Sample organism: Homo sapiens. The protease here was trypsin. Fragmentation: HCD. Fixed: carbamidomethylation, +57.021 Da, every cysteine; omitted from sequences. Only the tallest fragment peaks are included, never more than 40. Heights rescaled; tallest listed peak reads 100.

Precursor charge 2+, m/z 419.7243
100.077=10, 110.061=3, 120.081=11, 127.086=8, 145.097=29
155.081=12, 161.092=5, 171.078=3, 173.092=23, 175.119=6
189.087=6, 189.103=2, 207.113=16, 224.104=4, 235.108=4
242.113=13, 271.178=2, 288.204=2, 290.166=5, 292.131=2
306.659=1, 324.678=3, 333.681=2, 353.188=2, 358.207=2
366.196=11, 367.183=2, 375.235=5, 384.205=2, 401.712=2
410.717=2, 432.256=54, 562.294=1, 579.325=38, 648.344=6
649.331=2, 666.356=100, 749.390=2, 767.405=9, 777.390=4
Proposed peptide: ATSFGSLR, 0.99
Modified residues: none
Molecular formula: C36H59N11O12
Monoisotopic mass: 837.4345 Da
Mass error: -0.5 ppm
Source protein: Thyroglobulin (TG, P01266)
Order not shown by the fragments: none
Peak labels:
F immonium: 120.081
a_2: 145.097
b_2-18: 155.081
int(TS-28): 161.092
int(TS-18): 171.078
b_2: 173.092
y_1: 175.119
int(TS): 189.087
int(SF-28): 207.113
int(SF): 235.108
b_3-18: 242.113
y_2-17: 271.178
y_2: 288.204
y_5^2: 290.166
int(SFG): 292.131
y_6-18^2: 324.678
y_6^2: 333.681
y_3-17: 358.207
y_3: 375.235
y_7^2: 384.205
precursor-18^2: 410.717
y_4: 432.256
y_5-17: 562.294
y_5: 579.325
y_6-18: 648.344
y_6-17: 649.331
y_6: 666.356
y_7-18: 749.390
y_7: 767.405